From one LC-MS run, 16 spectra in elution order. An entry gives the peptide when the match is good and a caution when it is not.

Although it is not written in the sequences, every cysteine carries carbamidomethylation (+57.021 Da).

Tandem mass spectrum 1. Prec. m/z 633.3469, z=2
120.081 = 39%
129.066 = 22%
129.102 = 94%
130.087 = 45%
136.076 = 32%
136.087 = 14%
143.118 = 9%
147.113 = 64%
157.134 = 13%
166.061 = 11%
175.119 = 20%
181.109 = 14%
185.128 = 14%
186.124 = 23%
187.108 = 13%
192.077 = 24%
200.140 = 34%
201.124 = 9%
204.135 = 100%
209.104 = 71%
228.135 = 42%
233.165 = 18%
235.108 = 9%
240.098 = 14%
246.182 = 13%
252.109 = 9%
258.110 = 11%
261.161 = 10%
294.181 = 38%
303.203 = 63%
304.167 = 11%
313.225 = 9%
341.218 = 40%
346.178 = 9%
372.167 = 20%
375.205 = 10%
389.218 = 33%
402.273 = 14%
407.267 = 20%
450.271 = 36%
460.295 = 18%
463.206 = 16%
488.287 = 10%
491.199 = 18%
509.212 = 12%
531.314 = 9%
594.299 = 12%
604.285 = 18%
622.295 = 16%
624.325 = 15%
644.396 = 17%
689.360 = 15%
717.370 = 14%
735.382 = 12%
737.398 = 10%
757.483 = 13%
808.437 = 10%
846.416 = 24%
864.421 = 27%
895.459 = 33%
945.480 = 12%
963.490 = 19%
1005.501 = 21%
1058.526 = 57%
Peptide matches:
  EQNHLIEVVGK | 75%
What each peak is:
y1-H2O: 129.10
y1-NH3: 130.09
y1: 147.11
y2-H2O: 186.12
y2-NH3: 187.11
y2: 204.14
b2-H2O: 240.10
b2: 258.11
y3: 303.20
y4: 402.27
b4-H2O: 491.20
b4: 509.21
y5: 531.31
a5: 594.30
b5-H2O: 604.29
b5: 622.30
y6: 644.40
b6-H2O: 717.37
b6: 735.38
y7: 757.48
b7-H2O: 846.42
b7: 864.42
b8-H2O: 945.48
b8: 963.49

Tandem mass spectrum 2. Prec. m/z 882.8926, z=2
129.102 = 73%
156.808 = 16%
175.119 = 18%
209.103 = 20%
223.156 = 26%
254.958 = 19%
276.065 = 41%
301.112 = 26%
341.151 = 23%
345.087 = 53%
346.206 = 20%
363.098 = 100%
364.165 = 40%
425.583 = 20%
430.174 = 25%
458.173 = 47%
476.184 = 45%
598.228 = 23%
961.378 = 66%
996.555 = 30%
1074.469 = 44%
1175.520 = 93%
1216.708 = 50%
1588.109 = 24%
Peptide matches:
  CDSLITLGGGSSHDCGK isolated at M+1 | 90%
Monoisotopic mass: 1762.7614 Da
What each peak is:
y1-H2O: 129.10
b2: 276.07
b3-H2O: 345.09
b3: 363.10
y3: 364.17
b4-H2O: 458.17
b4: 476.18
y10: 961.38
y11: 1074.47
y12: 1175.52

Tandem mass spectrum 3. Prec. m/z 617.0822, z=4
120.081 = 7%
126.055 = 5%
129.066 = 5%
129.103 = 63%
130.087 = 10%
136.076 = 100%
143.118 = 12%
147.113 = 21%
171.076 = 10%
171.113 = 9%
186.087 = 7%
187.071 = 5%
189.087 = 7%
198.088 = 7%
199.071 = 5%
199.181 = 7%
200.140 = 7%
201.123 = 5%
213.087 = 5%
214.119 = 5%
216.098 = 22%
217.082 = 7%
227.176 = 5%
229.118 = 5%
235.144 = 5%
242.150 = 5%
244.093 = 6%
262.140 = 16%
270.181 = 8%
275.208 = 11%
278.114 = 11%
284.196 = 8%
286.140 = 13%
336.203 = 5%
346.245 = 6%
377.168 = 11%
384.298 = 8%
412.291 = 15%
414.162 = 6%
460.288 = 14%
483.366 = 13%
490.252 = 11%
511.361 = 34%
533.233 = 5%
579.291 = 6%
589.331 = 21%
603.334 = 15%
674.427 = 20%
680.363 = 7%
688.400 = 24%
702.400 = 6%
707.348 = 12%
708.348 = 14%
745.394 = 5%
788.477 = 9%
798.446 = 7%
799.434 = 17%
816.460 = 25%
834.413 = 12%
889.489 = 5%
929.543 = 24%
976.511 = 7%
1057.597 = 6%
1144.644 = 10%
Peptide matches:
  KLGIVYNTSETNSQIQVENAKK isolated at M+1 | 98%
Monoisotopic mass: 2463.2969 Da
What each peak is:
y1-H2O: 129.10
y1-NH3: 130.09
imm Y: 136.08
int(LG-CO): 143.12
y1: 147.11
int(TS-H2O): 171.08
int(LG): 171.11
int(NA): 186.09
int(TS): 189.09
int(NT-H2O): 198.09
int(SE-H2O): 199.07
int(AK): 200.14
int(VE-CO): 201.12
int(NT): 216.10
int(SE): 217.08
int(VE): 229.12
int(QI): 242.15
int(EN): 244.09
int(GIV): 270.18
y2: 275.21
int(YN): 278.11
int(LGI): 284.20
y3: 346.25
a4: 384.30
b4: 412.29
y4: 460.29
a5: 483.37
b5: 511.36
y5: 589.33
b6: 674.43
y12(2+): 680.36
y6: 688.40
y7-H2O: 798.45
y7-NH3: 799.43
y7: 816.46
y8: 929.54
y9: 1057.60
y10: 1144.64

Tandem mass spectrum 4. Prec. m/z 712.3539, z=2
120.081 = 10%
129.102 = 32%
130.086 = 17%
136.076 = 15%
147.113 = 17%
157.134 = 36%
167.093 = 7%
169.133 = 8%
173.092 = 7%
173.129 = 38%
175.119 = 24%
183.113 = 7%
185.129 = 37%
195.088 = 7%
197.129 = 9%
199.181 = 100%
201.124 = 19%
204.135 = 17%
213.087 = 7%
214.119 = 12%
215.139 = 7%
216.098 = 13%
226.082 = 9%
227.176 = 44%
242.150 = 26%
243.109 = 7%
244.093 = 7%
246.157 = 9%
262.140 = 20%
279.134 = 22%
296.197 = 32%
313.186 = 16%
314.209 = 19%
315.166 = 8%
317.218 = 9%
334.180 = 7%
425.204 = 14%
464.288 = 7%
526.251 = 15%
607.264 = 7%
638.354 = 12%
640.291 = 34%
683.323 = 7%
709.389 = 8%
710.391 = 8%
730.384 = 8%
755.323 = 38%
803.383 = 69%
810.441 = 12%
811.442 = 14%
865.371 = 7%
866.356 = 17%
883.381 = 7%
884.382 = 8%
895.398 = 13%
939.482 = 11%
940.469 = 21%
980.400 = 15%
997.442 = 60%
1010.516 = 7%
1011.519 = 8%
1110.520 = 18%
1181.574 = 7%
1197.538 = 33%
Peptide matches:
  LLSLNQN[Deamidated]NTYDK | 90%
  LLSLNQNN[Deamidated]TYDK | 10%
Positional isomers that this scan does not fully resolve.
Monoisotopic mass: 1422.6991 Da
What each peak is for the first candidate:
y1-H2O: 129.10
y1-NH3: 130.09
imm Y: 136.08
y1: 147.11
int(LS-CO): 173.13
int(LS-H2O): 183.11
a2: 199.18
int(LS): 201.12
int(NT): 216.10
b2: 227.18
int(NQ): 243.11
int(QN[Deamidated]): 244.09
y2: 262.14
b3-H2O: 296.20
b3: 314.21
int(SLN): 315.17
y3: 425.20
y4: 526.25
y5: 640.29
y6: 755.32
y7-H2O: 865.37
y7-NH3: 866.36
y7: 883.38
y8-NH3: 980.40
y10: 1197.54

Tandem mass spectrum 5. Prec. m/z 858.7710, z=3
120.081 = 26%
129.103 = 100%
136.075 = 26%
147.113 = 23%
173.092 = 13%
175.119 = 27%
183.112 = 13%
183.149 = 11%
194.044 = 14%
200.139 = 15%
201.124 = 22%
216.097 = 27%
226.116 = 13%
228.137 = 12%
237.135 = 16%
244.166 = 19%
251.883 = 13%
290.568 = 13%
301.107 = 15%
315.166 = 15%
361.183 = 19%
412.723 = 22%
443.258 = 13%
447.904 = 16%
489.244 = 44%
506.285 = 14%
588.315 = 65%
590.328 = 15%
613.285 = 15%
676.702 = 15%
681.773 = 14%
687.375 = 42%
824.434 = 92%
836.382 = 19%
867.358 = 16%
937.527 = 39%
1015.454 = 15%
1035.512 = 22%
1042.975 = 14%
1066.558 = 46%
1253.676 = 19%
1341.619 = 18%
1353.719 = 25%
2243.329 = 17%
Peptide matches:
  KSQVFSTAADGQTSVEIHVVQGER isolated at M+1 | 98%
Monoisotopic mass: 2572.2881 Da
What each peak is:
imm F: 120.08
int(TA): 173.09
y1: 175.12
int(SQ): 216.10
int(HV): 237.14
int(SQV): 315.17
y3: 361.18
y7(2+): 412.72
b4: 443.26
y4: 489.24
y5: 588.32
b5: 590.33
y6: 687.38
y7: 824.43
y8: 937.53
b10: 1035.51
y9: 1066.56
y12: 1353.72

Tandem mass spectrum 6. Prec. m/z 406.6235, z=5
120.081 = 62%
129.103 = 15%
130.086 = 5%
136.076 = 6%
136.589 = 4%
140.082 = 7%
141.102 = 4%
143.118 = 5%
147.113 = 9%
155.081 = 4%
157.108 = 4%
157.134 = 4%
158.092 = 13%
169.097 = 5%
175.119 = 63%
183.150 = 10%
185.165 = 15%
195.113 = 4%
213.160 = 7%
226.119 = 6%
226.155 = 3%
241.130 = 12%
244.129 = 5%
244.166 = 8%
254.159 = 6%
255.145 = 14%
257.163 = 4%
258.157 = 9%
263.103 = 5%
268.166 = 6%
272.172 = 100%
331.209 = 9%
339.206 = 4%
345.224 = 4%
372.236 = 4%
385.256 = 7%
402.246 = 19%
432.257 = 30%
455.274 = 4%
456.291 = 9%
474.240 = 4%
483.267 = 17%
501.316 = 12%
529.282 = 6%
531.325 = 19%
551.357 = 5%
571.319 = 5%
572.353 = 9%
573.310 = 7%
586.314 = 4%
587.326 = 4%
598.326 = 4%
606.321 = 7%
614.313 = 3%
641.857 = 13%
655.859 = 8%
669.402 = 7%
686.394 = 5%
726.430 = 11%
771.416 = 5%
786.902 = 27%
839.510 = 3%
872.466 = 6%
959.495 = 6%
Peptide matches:
  TRPQMSTVRPGVFN[Deamidated]ALPR isolated at M+1 | 90%
Monoisotopic mass: 2027.0735 Da
What each peak is:
imm F: 120.08
y2(2+): 136.59
int(PG): 155.08
y1-H2O: 157.11
y1-NH3: 158.09
y1: 175.12
int(PQ): 226.12
b2-NH3: 241.13
y2-H2O: 254.16
y2-NH3: 255.15
b2: 258.16
int(FN[Deamidated]): 263.10
y2: 272.17
y3: 385.26
a4: 455.27
y4: 456.29
b4: 483.27
b9(2+): 529.28
y5: 571.32
b16(3+): 586.31
b11(2+): 606.32
b5: 614.31
b12(2+): 655.86
b14(2+): 786.90

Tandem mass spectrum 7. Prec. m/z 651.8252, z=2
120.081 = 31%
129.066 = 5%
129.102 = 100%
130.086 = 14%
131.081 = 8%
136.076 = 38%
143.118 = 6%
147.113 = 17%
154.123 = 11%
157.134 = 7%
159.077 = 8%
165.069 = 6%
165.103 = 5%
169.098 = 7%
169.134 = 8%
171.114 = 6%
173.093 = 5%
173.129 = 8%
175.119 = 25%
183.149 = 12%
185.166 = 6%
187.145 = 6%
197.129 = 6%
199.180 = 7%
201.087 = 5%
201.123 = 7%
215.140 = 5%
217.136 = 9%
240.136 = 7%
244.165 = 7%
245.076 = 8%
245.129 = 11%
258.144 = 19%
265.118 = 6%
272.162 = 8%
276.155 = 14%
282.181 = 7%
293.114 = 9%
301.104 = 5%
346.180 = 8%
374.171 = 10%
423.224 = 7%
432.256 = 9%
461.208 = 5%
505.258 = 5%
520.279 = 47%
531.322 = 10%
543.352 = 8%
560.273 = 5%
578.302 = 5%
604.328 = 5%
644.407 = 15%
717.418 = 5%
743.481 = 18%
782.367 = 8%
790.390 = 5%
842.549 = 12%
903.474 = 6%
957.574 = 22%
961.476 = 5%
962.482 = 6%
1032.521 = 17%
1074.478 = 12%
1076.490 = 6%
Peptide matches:
  KVYEFDPFEK isolated at M+1 | 99%
Monoisotopic mass: 1300.6340 Da
What each peak is:
imm F: 120.08
y1-H2O: 129.10
y1-NH3: 130.09
imm Y: 136.08
y1: 147.11
y2-H2O: 258.14
y2: 276.16
int(PFE): 374.17
y3: 423.22
b4: 520.28
b6: 782.37
y8: 1074.48

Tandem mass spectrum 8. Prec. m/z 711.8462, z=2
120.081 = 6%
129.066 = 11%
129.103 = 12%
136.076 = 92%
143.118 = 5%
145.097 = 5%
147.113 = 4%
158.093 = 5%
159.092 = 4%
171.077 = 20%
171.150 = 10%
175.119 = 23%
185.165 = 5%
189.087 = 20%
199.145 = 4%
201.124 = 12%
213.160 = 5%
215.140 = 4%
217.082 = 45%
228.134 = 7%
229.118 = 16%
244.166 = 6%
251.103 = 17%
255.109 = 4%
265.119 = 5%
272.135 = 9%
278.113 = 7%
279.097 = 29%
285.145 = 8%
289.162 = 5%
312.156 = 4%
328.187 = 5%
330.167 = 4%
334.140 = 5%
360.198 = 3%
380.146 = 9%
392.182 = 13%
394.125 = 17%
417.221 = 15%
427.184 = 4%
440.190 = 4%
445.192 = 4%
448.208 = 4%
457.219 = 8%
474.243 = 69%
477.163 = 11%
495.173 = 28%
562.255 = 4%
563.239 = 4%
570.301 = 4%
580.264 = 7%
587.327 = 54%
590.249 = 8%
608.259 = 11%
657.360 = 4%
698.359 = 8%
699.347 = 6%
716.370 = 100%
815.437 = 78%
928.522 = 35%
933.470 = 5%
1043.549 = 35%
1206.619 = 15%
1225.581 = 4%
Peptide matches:
  TDYN[Deamidated]LVELGGANR | 99%
Monoisotopic mass: 1421.6787 Da
What each peak is:
int(GA): 129.07
imm Y: 136.08
y1-NH3: 158.09
y1: 175.12
int(LV-CO): 185.17
a2: 189.09
int(N[Deamidated]L-CO): 201.12
int(LV): 213.16
b2: 217.08
int(LGG): 228.13
int(N[Deamidated]L): 229.12
int(DY-CO): 251.10
y2-NH3: 272.14
int(DY): 279.10
y2: 289.16
int(N[Deamidated]LV): 328.19
y3: 360.20
b3: 380.15
int(YN[Deamidated]L): 392.18
int(DYN[Deamidated]): 394.13
y4: 417.22
y5-NH3: 457.22
y5: 474.24
b4-H2O: 477.16
b4: 495.17
y6-NH3: 570.30
a5: 580.26
y6: 587.33
b5-H2O: 590.25
b5: 608.26
y7-H2O: 698.36
y7-NH3: 699.35
y7: 716.37
y8: 815.44
y9: 928.52
y10: 1043.55
y11: 1206.62

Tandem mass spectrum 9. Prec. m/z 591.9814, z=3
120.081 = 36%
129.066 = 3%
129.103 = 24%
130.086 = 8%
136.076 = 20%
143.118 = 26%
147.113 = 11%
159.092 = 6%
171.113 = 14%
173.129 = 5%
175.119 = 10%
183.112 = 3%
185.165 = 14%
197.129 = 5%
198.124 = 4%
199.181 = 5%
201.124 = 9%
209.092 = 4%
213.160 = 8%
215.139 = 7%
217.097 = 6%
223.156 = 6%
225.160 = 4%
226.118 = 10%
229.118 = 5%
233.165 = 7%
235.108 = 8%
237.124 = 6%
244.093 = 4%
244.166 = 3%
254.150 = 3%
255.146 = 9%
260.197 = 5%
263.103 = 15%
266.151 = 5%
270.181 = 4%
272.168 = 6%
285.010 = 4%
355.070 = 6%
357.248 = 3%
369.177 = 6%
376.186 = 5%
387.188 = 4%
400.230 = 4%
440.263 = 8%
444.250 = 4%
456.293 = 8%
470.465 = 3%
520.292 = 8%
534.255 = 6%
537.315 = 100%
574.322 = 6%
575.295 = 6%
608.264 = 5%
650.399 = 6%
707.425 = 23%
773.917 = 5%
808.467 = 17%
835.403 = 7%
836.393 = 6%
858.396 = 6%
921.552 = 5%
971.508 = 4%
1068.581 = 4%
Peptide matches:
  VAVIGSGPSGLTCAGDLAK isolated at M+1 | 80%
What each peak is:
y1-H2O: 129.10
y1-NH3: 130.09
a2: 143.12
y1: 147.11
b2: 171.11
y2-NH3: 201.12
b3: 270.18
y6: 574.32
y8: 835.40

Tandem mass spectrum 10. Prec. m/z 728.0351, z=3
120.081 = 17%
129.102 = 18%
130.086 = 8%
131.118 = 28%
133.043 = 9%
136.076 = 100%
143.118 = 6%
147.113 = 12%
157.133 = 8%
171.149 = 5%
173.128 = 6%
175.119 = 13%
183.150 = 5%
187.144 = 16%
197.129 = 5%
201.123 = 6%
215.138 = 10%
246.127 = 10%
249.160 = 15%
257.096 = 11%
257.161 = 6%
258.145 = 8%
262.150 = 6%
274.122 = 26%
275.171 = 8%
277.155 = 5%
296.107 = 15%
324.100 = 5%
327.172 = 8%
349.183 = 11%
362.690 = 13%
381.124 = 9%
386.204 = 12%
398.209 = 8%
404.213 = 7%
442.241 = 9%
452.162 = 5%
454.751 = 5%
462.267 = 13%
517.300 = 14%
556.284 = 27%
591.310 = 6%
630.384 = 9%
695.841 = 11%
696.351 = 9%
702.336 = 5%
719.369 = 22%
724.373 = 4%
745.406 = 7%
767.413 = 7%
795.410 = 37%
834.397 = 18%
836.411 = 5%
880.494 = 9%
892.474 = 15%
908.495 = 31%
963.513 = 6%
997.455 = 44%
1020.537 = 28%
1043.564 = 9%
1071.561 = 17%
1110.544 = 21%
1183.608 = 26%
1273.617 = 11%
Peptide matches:
  RIGDNPAALYLYDQELSSR isolated at M+1 | 99%
Monoisotopic mass: 2180.0862 Da
What each peak is:
imm Y: 136.08
int(LS-CO): 173.13
y1: 175.12
int(LS): 201.12
int(LY-CO): 249.16
y2: 262.15
int(LY): 277.16
b6(2+): 327.17
y3: 349.18
b7(2+): 362.69
b8(2+): 398.21
b4: 442.24
b9(2+): 454.75
y4: 462.27
b5: 556.28
y5: 591.31
y6-NH3: 702.34
y6: 719.37
b7: 724.37
a8: 767.41
b8: 795.41
y7: 834.40
a9: 880.49
b9: 908.50
y8: 997.46
a10: 1043.56
b10: 1071.56
y9: 1110.54
y10: 1273.62

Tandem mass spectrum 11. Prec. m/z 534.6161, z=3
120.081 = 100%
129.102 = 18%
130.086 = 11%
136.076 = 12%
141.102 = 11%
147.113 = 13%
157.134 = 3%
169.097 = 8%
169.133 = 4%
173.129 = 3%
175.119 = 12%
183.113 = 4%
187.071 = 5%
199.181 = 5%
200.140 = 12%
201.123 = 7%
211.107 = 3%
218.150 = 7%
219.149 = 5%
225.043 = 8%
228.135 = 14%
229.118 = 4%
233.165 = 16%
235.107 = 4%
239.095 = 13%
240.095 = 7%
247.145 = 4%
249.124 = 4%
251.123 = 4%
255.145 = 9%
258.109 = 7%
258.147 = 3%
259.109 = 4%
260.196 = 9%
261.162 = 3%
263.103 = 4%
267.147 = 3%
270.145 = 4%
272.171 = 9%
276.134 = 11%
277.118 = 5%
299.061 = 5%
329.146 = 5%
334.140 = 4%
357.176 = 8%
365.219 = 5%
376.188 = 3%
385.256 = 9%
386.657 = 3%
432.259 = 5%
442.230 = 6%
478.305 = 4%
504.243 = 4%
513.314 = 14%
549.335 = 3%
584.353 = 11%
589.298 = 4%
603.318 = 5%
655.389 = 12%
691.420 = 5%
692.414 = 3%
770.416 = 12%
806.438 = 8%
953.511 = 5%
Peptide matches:
  NLEFVEVDAAQLPR isolated at M+1 | 99%
Monoisotopic mass: 1599.8257 Da
What each peak is:
imm F: 120.08
y1: 175.12
int(DA): 187.07
a2: 200.14
int(VE-CO): 201.12
b2-NH3: 211.11
int(FV-CO): 219.15
b2: 228.14
int(VE): 229.12
int(FV): 247.15
int(EF-CO): 249.12
y2-NH3: 255.15
int(DAA): 258.11
int(EF-H2O): 259.11
y2: 272.17
int(EF): 277.12
b3: 357.18
int(EFV): 376.19
y3: 385.26
b4: 504.24
y4: 513.31
y5: 584.35
b5: 603.32
y6: 655.39
y7: 770.42

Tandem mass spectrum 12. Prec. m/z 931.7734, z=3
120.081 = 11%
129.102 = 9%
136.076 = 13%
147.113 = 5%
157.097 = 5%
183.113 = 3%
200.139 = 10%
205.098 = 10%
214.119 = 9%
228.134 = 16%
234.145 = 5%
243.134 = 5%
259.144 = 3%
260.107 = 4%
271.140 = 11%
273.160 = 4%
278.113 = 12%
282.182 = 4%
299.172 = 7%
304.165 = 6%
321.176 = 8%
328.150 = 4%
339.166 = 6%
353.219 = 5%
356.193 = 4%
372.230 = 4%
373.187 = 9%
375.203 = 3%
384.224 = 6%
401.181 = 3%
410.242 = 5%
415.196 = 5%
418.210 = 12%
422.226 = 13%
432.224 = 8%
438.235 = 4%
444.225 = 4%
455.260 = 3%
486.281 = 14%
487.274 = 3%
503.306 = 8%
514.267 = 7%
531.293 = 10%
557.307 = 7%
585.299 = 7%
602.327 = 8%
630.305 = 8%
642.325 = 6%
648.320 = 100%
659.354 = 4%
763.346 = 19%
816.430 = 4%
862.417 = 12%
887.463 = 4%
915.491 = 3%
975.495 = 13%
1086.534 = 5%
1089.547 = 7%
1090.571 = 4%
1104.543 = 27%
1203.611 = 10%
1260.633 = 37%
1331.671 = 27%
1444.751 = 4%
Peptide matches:
  YNMQVIDCGIALQNM[Oxidation]HAPWEVASK isolated at M+2 | 45%
  YNM[Oxidation]QVIDCGIALQNMHAPWEVASK isolated at M+2 | 15%
Positional isomers that this scan does not fully resolve.
What each peak is for the first candidate:
y1-H2O: 129.10
imm Y: 136.08
y1: 147.11
y2: 234.15
b2-H2O: 260.11
b2: 278.11
y7: 816.43
y8: 887.46

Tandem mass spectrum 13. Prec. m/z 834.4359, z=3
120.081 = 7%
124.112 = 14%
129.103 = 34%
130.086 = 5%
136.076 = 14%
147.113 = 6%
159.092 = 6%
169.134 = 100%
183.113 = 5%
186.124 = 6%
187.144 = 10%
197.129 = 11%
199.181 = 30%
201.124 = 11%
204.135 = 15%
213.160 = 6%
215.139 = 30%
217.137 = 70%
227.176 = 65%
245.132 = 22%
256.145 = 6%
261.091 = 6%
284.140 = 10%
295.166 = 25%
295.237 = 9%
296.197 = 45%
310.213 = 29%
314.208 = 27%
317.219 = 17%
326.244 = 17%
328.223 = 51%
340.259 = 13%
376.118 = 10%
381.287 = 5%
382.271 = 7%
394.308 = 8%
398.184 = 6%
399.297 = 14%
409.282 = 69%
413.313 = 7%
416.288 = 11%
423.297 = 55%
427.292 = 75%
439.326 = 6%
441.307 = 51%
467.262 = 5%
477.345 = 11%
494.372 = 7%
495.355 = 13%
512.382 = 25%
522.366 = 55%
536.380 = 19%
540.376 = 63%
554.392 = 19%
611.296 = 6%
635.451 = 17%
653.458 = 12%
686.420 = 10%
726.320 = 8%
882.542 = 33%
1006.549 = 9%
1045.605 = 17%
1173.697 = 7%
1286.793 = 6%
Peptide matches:
  LMEDPWNNVDIKYPVGNVVLGK isolated at M+1 | 98%
Monoisotopic mass: 2499.2832 Da
What each peak is:
y1-H2O: 129.10
y1-NH3: 130.09
imm Y: 136.08
y1: 147.11
imm W: 159.09
y2-H2O: 186.12
y2: 204.14
a2: 217.14
b2: 245.13
y3: 317.22
y4: 416.29
y7: 686.42
y9: 882.54
y18(2+): 1006.55
y10: 1045.61
y11: 1173.70
y12: 1286.79

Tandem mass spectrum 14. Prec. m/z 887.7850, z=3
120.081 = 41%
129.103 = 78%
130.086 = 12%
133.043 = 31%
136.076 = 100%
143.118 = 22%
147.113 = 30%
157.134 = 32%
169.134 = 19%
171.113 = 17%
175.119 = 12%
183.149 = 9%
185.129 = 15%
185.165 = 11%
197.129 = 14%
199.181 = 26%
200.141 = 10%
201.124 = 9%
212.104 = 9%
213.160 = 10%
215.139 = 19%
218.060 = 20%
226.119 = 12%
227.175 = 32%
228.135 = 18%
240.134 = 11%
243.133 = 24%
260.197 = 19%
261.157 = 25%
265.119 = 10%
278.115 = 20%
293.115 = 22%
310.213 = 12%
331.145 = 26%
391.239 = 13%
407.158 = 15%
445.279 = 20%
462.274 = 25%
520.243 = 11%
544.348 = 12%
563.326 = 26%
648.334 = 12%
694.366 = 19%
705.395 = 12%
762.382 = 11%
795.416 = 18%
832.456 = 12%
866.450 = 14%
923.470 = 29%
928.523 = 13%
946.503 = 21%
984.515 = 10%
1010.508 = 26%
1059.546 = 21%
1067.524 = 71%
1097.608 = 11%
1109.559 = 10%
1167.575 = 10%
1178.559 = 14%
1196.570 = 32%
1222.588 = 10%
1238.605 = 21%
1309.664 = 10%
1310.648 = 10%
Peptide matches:
  AIKEYNLNYELLEGSGATMTAMLK isolated at M+1 | 99%
Monoisotopic mass: 2659.3237 Da
What each peak is:
y1-H2O: 129.10
y1-NH3: 130.09
imm Y: 136.08
y1: 147.11
a2: 157.13
b2: 185.13
int(LL-CO): 199.18
int(NL-CO): 200.14
int(EL-CO): 215.14
int(LL): 227.18
int(NL): 228.14
int(EL): 243.13
y2: 260.20
int(EY-CO): 265.12
int(YN): 278.12
int(EY): 293.12
y3: 391.24
int(EYN): 407.16
y4: 462.27
int(EYNL): 520.24
y5: 563.33
y6: 694.37
y7: 795.42
b7: 832.46
y8: 866.45
y9: 923.47
b8: 946.50
y10: 1010.51
y11: 1067.52
b9: 1109.56
y12-H2O: 1178.56
y12: 1196.57
b10: 1238.61
y13: 1309.66

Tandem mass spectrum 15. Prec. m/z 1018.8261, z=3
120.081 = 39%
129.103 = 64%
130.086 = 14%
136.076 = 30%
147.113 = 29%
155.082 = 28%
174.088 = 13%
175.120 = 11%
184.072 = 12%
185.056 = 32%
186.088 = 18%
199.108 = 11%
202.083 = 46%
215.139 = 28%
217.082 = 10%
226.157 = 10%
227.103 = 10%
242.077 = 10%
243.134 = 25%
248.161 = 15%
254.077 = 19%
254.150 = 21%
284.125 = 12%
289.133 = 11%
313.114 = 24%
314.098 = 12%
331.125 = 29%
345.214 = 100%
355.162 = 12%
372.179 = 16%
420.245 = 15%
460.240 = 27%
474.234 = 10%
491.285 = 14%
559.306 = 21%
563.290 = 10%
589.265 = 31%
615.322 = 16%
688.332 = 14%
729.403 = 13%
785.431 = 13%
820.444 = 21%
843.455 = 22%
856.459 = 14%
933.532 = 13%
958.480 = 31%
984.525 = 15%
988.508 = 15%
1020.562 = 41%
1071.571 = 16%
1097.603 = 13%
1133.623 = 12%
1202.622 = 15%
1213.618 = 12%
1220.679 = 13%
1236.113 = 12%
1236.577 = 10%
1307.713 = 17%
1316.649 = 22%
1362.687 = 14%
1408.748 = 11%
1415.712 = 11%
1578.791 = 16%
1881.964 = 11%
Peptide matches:
  NSEPGVGYDVLTDKYVNMIDNGIVDPTK isolated at M+1 | 95%
Monoisotopic mass: 3052.4699 Da
What each peak is:
y1-H2O: 129.10
y1-NH3: 130.09
imm Y: 136.08
y1: 147.11
int(PG): 155.08
a2: 174.09
b2-H2O: 184.07
b2-NH3: 185.06
int(PT): 199.11
b2: 202.08
int(LT): 215.14
int(SE): 217.08
int(EP): 227.10
y2: 248.16
int(PGV): 254.15
int(EPG): 284.13
b3-H2O: 313.11
b3-NH3: 314.10
b3: 331.13
y3: 345.21
y4: 460.24
int(PGVGY): 474.23
y5: 559.31
int(PGVGYD): 589.27
y7: 729.40
y8: 843.46
y9: 958.48
y10: 1071.57
y11: 1202.62
y12: 1316.65
y13: 1415.71
y14: 1578.79

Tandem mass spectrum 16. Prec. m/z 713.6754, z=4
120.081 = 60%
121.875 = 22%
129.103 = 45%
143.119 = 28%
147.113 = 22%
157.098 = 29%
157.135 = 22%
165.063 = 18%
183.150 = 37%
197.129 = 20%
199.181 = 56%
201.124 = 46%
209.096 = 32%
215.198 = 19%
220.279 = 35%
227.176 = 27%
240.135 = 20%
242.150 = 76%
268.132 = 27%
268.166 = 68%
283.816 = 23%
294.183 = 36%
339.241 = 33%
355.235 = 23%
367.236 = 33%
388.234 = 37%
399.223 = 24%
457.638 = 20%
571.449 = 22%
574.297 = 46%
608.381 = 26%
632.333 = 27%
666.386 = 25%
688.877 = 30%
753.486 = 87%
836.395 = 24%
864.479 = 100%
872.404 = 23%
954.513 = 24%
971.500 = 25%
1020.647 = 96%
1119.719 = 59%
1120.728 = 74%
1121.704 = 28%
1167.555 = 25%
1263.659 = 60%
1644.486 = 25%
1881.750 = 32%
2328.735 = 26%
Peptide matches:
  KLIDIAVPLGVIAGLIPSTNPTSTAIFK isolated at M+2 | 90%
Monoisotopic mass: 2848.6678 Da
What each peak is:
imm F: 120.08
y1-H2O: 129.10
y1: 147.11
int(IAG): 242.15
int(AVP): 268.17
y2: 294.18
int(IAGL): 355.24
int(VPLG): 367.24
int(DIAV): 399.22
y12(2+): 632.33
y6: 666.39
y13(2+): 688.88
b7: 753.49
y8: 864.48
b10: 1020.65
b11: 1119.72
b11 13C: 1120.73
y12: 1263.66

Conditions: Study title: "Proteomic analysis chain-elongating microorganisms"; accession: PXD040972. A chain-elongating enrichment culture dominated by Clostridium kluyveri was grown in batch bioreactors with ethanol as the only substrate (or with added acetate or butyrate) to test whether the catabolic stoichiometry shifts, for example to direct ethanol-to-hexanoate conversion. Whole-cell shotgun proteomics compared biomass from the inoculum with samples taken at the start of later metabolic phases of the ethanol-only batch, each injected in technical replicate. Experimental condition: organism: Clostridium kluyveri-dominated enrichment culture; material: cell pellet; medium: mineral medium. Digestion of the proteins employed trypsin. Measured on Q Exactive (HCD).